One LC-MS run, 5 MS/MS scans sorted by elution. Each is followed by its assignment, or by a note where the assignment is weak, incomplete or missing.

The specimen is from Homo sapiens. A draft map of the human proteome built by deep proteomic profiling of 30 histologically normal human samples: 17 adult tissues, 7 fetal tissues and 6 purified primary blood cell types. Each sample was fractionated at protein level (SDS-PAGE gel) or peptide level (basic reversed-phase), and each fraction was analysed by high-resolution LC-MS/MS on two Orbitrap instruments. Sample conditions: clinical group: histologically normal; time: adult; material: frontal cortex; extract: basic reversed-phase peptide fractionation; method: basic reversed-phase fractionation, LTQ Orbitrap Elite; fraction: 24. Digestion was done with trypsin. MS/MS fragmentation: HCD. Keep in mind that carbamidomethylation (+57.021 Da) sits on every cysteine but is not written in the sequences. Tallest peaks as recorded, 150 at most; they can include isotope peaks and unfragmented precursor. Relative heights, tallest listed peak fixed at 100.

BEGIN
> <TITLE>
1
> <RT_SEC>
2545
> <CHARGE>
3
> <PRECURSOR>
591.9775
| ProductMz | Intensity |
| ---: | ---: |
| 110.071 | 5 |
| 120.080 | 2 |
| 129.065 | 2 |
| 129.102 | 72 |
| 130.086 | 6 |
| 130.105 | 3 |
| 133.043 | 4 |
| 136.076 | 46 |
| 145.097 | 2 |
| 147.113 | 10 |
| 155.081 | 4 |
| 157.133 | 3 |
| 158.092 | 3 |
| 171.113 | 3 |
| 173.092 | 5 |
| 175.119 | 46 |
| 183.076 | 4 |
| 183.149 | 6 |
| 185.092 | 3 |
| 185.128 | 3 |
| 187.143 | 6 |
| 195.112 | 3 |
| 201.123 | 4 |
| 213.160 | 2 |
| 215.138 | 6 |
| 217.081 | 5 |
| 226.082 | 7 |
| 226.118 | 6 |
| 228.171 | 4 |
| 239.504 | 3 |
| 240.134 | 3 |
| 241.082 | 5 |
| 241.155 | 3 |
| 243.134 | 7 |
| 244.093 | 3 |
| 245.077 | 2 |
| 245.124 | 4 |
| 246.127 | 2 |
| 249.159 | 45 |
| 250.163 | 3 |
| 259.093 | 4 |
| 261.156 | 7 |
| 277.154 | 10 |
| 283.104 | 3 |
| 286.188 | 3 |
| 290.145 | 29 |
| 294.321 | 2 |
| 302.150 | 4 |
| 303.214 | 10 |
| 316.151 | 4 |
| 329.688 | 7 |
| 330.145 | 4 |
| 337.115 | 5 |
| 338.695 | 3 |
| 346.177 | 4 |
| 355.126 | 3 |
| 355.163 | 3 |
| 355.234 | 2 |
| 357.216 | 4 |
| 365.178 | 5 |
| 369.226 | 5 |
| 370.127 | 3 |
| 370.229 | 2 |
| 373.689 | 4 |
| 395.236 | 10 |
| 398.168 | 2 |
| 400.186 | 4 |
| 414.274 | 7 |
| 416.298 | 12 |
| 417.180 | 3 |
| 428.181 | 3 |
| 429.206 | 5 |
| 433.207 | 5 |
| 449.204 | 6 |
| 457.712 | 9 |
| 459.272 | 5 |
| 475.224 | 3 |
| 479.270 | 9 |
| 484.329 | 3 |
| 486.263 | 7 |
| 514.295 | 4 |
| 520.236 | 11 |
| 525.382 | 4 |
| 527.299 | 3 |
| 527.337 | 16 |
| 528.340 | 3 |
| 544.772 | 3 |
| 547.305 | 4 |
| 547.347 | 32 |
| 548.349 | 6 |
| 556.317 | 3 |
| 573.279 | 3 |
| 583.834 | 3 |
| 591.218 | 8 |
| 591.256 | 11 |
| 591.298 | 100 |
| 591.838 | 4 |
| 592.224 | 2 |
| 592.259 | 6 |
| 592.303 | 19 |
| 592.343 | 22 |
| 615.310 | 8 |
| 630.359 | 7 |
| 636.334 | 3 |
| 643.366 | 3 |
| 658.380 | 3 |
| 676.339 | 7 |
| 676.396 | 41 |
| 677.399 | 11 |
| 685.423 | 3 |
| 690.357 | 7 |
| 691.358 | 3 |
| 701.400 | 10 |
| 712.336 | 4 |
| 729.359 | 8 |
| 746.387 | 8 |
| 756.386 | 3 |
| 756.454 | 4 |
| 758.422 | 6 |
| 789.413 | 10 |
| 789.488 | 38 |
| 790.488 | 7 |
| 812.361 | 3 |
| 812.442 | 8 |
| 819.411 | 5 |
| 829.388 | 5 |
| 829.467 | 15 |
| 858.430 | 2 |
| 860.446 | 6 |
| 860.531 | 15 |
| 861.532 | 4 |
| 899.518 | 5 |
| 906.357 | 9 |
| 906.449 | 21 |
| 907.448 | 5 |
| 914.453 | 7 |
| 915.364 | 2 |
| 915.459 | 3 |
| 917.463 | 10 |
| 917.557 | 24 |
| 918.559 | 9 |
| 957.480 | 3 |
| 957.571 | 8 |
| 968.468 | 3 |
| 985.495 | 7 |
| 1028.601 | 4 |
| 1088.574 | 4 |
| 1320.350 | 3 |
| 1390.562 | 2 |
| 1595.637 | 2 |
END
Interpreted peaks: y1 = 175.12, y2 = 303.21, y3 = 416.30, y4 = 547.35, y5 = 676.40, y5²⁺ = 338.70, y6²⁺ = 395.24, y8²⁺ = 459.27, b2 = 228.17, b3 = 357.22, b4 = 486.26, b5 = 615.31, b6²⁺ = 365.18, b7²⁺ = 429.21, b8²⁺ = 457.71, y1-NH3 = 158.09, y2-NH3 = 286.19, y5-H2O = 658.38, y5-H2O²⁺ = 329.69, y8-H2O = 899.52, y9-H2O²⁺ = 514.30, y11-NH3²⁺ = 636.33, b8-NH3²⁺ = 449.20, y4+i = 548.35, y5+i = 677.40
Rank 1: KVEEENQGALEMIKR
Confidence: firm, 99%
Not ruled out: none close

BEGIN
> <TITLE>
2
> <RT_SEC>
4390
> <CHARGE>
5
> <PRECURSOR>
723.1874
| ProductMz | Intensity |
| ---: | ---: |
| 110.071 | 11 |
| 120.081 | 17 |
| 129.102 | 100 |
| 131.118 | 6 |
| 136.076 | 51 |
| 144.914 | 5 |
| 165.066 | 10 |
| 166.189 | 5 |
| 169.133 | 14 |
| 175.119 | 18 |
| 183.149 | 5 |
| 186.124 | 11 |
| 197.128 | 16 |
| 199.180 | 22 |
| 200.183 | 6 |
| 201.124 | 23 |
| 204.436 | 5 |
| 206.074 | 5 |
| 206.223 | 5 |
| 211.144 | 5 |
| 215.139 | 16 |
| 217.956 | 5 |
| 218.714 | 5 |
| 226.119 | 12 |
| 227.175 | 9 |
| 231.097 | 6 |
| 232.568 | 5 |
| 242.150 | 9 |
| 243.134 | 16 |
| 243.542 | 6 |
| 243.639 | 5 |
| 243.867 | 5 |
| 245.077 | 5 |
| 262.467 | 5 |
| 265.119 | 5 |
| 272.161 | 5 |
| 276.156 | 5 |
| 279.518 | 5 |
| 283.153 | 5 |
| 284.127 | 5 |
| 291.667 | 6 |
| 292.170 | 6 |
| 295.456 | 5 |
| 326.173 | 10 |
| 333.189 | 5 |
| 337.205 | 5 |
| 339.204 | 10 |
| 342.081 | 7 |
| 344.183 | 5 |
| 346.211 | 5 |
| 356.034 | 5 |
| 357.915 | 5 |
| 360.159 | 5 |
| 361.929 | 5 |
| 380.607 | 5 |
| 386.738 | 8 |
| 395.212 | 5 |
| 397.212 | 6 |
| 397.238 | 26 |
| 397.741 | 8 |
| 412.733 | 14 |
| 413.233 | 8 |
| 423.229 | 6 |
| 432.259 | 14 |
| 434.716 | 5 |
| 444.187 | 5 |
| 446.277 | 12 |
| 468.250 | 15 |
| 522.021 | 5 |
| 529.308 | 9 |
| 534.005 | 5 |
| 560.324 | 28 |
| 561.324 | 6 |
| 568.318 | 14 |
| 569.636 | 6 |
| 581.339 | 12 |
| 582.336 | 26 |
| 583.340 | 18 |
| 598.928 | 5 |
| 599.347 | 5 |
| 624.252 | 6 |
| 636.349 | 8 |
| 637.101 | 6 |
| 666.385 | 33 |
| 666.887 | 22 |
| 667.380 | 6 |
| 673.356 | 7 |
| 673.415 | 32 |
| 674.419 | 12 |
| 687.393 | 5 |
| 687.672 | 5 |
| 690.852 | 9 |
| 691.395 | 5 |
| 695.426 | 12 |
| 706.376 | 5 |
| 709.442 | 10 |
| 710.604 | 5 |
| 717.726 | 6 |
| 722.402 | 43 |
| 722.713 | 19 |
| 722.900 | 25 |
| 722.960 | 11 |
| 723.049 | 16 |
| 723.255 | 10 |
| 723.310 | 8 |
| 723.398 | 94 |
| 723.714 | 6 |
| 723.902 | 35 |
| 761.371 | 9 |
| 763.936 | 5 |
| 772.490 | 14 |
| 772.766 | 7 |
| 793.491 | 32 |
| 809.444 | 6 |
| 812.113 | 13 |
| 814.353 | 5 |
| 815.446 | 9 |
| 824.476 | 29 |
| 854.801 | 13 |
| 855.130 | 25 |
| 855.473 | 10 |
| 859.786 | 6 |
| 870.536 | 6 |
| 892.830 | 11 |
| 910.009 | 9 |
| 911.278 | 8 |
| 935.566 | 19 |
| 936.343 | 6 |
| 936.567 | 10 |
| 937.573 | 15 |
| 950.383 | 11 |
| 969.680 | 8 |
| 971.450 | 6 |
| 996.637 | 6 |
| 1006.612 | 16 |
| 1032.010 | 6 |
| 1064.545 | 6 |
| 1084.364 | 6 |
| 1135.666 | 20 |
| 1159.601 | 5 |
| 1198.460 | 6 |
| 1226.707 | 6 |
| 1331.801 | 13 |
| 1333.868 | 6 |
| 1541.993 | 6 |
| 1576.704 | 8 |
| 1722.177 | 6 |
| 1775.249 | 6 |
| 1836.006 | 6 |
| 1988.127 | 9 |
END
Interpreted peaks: y1 = 175.12, y3 = 432.26, y4 = 560.32, y5 = 673.42, y5²⁺ = 337.21, y6²⁺ = 386.74, y9²⁺ = 568.32, y11²⁺ = 666.39, y17³⁺ = 687.39, y19²⁺ = 1159.60, b5 = 582.34, b5²⁺ = 291.67, b6 = 695.43, b7²⁺ = 412.73, b3-H2O = 339.20, b5-NH3²⁺ = 283.15, b10-H2O²⁺ = 581.34, a2 = 201.12, imm(Y) = 136.08, b7²⁺+i = 413.23, y4+i = 561.32, b5+i = 583.34, y11²⁺+i = 666.89, y5+i = 674.42
Rank 1: DIKPQLELIEDEEKLKETEPVEAYVIQKER
Confidence: good, 90%
Not ruled out: none close

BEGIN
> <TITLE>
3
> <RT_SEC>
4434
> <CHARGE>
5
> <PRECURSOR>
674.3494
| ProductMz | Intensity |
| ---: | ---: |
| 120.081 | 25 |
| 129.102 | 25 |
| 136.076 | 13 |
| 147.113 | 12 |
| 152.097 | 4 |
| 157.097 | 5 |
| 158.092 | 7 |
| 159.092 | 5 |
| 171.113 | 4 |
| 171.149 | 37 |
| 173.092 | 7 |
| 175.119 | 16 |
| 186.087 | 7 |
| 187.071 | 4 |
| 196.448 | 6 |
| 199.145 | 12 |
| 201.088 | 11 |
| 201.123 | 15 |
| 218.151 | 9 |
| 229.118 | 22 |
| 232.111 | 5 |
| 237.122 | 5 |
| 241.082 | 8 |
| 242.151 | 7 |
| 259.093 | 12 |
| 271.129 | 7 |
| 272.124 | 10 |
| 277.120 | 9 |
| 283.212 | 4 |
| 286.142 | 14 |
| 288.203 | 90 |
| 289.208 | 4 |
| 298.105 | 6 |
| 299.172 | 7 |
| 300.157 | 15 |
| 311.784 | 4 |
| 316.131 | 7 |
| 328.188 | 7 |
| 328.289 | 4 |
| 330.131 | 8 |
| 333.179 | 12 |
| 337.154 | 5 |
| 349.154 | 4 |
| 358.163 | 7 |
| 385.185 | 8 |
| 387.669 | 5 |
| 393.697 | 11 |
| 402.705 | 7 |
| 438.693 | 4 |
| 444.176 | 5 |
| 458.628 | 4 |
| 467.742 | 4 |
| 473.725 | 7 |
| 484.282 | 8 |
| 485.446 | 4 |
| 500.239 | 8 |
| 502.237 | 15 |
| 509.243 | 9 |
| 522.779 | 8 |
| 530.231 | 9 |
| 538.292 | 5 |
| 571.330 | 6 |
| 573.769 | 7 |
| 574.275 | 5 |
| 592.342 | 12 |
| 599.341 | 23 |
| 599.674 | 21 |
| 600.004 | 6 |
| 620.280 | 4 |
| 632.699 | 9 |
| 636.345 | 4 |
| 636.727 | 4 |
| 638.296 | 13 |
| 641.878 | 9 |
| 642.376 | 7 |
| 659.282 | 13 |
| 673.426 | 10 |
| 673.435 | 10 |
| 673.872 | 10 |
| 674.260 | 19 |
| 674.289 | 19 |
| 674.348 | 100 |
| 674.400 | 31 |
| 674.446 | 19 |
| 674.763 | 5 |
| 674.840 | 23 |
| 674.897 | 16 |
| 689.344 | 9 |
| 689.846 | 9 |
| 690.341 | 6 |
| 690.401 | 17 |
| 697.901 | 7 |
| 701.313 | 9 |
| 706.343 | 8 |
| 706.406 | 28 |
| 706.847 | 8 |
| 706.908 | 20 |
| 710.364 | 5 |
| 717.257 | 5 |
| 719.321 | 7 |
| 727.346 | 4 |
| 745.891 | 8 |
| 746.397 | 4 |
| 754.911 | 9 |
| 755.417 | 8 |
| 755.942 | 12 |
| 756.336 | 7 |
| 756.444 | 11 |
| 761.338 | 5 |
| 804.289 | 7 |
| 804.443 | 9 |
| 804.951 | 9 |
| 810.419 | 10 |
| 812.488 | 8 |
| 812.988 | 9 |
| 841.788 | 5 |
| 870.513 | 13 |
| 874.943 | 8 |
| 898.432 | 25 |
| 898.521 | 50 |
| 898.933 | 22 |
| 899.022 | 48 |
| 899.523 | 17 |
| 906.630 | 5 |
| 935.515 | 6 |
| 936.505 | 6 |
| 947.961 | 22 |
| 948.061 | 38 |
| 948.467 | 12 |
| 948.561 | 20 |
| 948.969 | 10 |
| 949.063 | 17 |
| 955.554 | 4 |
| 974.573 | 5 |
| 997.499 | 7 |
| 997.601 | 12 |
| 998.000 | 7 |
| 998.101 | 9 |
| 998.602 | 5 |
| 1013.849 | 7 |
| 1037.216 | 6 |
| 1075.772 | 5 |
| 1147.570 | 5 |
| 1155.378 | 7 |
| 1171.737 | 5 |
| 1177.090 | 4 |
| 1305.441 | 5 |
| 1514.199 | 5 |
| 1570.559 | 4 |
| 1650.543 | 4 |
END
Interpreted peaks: y1 = 175.12, y2 = 288.20, y5 = 571.33, y11²⁺ = 592.34, y12²⁺ = 641.88, y13²⁺ = 706.41, y14²⁺ = 755.94, y15²⁺ = 812.49, y17³⁺ = 599.34, b2 = 187.07, b6 = 719.32, b8²⁺ = 473.73, b9²⁺ = 509.24, b10²⁺ = 573.77, b11²⁺ = 638.30, y1-NH3 = 158.09, b3-H2O = 298.11, b6-H2O = 701.31, b9-H2O²⁺ = 500.24, b22-NH3²⁺ = 1177.09, y2+i = 289.21, b10²⁺+i = 574.28, y17³⁺+i = 599.67, y17³⁺+2i = 600.00, y12²⁺+i = 642.38, y13²⁺+i = 706.91, y14²⁺+i = 756.44, y15²⁺+i = 812.99
Rank 1: EGEKM(+15.99)QINAEEVVVGDLVEVKGGDRVPADLR
Confidence: tentative, 60%
Not ruled out: something else, tentative, 40%

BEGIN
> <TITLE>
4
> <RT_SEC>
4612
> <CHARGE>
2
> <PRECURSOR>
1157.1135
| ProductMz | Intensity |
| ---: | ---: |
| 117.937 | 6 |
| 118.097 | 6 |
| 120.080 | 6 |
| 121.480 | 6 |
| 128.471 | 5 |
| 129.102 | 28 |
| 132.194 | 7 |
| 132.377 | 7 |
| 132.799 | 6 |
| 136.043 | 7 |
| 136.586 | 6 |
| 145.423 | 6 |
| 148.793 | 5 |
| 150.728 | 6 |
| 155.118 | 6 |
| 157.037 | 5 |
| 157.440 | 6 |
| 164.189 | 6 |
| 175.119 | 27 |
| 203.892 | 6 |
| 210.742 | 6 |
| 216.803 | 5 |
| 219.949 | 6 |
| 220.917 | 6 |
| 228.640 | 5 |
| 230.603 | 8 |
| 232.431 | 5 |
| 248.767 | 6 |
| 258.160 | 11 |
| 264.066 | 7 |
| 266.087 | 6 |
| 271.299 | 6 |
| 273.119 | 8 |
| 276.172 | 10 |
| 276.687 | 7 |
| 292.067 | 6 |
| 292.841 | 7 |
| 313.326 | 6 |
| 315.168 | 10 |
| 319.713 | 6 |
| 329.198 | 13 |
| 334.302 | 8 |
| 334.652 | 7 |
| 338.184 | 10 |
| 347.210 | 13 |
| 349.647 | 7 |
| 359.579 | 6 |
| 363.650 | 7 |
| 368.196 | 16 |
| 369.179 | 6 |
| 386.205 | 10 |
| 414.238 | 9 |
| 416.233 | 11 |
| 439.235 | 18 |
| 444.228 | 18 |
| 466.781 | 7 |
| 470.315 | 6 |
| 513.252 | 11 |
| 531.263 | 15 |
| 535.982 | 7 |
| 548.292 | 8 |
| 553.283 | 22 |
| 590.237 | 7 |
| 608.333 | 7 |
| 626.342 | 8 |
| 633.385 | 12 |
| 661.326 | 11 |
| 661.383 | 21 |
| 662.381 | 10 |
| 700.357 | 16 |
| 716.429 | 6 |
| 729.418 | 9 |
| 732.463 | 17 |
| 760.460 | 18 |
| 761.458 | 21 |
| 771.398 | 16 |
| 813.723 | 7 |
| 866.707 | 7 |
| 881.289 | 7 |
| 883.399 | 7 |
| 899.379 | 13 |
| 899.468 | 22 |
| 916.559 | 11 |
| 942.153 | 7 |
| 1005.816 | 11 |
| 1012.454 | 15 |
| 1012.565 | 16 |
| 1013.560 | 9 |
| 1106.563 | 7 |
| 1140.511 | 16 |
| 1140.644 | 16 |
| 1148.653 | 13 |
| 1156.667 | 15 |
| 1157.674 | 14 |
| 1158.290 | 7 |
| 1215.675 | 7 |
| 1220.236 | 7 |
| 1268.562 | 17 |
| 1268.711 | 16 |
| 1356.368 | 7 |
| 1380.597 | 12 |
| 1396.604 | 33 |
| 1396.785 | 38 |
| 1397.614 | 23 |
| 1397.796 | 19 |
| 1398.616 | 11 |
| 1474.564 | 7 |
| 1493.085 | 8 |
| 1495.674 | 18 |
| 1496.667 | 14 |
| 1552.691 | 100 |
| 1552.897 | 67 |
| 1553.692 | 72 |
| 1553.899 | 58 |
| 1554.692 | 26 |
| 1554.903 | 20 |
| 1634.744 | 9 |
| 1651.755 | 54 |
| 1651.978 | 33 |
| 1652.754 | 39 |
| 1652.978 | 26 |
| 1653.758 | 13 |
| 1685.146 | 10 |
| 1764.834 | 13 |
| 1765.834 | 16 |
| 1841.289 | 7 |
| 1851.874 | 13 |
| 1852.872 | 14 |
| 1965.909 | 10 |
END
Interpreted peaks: y1 = 175.12, y2 = 338.18, y3 = 439.24, y4 = 553.28, y5 = 700.36, b2 = 276.17, b3 = 347.21, b5 = 548.29, b6 = 661.38, b2-H2O = 258.16, b3-H2O = 329.20, b4-NH3 = 444.23, b5-NH3 = 531.26, b13-NH3 = 1396.79, imm(F) = 120.08, b6+i = 662.38, b13-NH3+i = 1397.80
Rank 1: KFANSLVGVQQQLQAFNTYR with an M+1 precursor
Confidence: good, 90%
Not ruled out: none close

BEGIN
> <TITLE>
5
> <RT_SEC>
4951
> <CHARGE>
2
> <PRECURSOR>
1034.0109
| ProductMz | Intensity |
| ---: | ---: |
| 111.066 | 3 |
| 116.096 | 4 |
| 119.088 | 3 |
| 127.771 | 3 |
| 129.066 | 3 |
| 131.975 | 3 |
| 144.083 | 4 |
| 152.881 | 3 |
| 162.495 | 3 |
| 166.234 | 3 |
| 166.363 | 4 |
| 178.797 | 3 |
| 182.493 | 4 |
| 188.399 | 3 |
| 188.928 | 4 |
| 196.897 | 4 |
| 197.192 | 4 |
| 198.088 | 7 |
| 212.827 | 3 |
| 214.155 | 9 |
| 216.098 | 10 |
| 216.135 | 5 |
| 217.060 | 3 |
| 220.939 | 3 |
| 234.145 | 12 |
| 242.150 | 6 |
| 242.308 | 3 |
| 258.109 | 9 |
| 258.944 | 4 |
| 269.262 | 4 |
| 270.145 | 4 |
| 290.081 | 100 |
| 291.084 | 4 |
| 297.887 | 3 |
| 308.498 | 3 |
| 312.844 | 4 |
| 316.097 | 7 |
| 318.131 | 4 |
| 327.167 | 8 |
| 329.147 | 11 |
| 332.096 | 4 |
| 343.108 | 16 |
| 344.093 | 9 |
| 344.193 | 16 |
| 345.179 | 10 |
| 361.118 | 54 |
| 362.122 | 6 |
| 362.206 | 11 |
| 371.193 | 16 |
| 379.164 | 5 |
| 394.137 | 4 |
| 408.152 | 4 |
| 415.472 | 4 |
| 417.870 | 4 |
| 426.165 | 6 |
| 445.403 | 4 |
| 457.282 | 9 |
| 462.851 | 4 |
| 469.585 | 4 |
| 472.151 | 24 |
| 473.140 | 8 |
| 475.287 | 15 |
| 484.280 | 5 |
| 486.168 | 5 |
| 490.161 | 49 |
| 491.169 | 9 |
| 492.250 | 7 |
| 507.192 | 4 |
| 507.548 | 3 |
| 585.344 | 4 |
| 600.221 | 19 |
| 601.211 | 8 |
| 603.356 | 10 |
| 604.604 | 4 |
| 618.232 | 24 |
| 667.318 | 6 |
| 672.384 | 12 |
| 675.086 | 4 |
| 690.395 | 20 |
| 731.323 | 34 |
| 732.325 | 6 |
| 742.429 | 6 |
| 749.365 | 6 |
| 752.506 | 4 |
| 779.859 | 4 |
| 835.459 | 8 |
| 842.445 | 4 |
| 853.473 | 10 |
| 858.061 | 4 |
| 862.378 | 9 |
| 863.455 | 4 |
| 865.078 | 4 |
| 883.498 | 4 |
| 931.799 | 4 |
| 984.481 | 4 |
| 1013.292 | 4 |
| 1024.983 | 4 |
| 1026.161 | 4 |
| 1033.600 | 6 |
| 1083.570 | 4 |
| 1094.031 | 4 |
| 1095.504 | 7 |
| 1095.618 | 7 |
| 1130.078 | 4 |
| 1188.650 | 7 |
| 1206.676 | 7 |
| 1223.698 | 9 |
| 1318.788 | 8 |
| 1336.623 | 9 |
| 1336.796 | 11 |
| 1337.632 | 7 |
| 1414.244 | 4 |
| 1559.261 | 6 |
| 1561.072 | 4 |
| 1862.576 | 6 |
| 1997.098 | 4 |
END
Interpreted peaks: y2 = 234.15, y3 = 362.21, y4 = 475.29, b2 = 290.08, b3 = 361.12, b4 = 490.16, y2-H2O = 216.14, y3-H2O = 344.19, y3-NH3 = 345.18, y4-H2O = 457.28, b3-H2O = 343.11, b3-NH3 = 344.09, b4-H2O = 472.15, internal SQ-H2O = 198.09, internal QI-CO = 214.16, internal SQ = 216.10, internal QI = 242.15, internal EQ = 258.11, internal AEQ = 329.15, internal EQI = 371.19, internal YSQ = 379.16, internal EQII = 484.28, internal IYSQ = 492.25, b2+i = 291.08, b3+i = 362.12, b4+i = 491.17
Rank 1: (+43.01)-N(+0.98)MAEQIIQEIYSQIQSK
Confidence: good, 90%
Not ruled out: none close